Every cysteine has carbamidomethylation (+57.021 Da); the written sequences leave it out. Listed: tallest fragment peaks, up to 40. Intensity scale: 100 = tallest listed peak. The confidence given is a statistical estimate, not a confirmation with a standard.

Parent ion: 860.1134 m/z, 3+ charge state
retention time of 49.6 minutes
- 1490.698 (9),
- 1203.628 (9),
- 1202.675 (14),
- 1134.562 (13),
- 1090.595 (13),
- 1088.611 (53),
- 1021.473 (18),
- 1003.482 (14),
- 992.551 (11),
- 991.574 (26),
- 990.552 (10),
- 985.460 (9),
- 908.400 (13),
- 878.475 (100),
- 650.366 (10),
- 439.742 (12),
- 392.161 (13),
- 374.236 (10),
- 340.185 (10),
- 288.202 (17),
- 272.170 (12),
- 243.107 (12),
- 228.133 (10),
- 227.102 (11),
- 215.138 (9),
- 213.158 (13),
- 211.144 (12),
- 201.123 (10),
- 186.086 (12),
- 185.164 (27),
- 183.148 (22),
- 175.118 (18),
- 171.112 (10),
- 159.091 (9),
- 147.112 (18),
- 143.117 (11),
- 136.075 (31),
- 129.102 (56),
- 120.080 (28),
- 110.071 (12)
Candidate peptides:
#1 DDKPYTSTILGGQNPLPMYIAGVK [probable, 90%]
Modifications: none; Calculated mass: 2577.3149 Da; Backbone bonds with an ion: 9 of 23; Stretches of unproven order: D1-T8, G11-Q13, P17-I20, A21-V23
Fragment matches:
ion	m/z
y1-H2O	129.102
imm. Y	136.075
internal LG-CO	143.117
y1	147.112
internal LG	171.112
internal PL-CO	183.148
internal GQ	186.086
internal PL	211.144
internal TI	215.138
internal LGG	228.133
internal QN	243.107
y4	374.236
internal PMY	392.161
y8 2+	439.742
y8	878.475
b8	908.400
y9	991.574
b9-H2O	1003.482
b9	1021.473
y10	1088.611
b10	1134.562
y11	1202.675
b14	1490.698

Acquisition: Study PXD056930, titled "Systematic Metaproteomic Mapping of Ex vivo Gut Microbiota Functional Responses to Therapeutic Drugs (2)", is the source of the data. Conditions of this sample: organism: human gut metagenome; material: feces (ex vivo cultured gut microbiota). Proteolysis was carried out with trypsin. Instrument: Orbitrap Exploris 480; fragmentation: HCD.